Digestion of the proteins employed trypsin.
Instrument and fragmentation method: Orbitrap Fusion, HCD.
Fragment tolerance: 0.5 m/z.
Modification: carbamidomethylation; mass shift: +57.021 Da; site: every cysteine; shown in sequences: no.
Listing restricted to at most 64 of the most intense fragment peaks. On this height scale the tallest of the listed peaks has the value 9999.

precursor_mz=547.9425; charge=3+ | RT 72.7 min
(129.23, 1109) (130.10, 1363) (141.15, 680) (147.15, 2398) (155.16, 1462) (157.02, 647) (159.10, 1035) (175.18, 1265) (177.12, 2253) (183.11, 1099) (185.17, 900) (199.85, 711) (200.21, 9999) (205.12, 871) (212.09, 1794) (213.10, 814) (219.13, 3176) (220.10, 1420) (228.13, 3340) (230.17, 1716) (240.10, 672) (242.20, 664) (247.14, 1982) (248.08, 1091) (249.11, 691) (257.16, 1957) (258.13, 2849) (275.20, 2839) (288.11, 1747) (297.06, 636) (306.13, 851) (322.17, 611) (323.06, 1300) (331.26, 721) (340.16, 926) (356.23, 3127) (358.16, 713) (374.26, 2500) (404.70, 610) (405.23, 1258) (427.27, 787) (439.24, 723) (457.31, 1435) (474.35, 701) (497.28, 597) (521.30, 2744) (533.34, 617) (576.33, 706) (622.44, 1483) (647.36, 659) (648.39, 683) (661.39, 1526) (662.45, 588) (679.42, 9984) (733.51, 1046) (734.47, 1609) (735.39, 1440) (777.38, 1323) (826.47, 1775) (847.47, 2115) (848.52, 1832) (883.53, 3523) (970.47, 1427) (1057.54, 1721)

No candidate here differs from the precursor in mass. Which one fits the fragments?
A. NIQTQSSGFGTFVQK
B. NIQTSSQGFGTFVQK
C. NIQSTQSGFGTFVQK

NIQTQSSGFGTFVQK, listed as A. Count the b and y ions that match: 14 for A, 12 for B and 12 for C.

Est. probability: 99%
Peaks accounted for: 147.15 = y1+, 275.20 = y2+, 374.26 = y3+, 521.30 = y4+, 622.44 = y5+, 679.42 = y6+, 826.47 = y7+, 883.53 = y8+, 970.47 = y9+, 1057.54 = y10+, 228.13 = b2+, 356.23 = b3+, 457.31 = b4+, 130.10 = y1-NH3+, 257.16 = y2-H2O+, 258.13 = y2-NH3+, 661.39 = y6-H2O+, 439.24 = b4-H2O+, 200.21 = a2+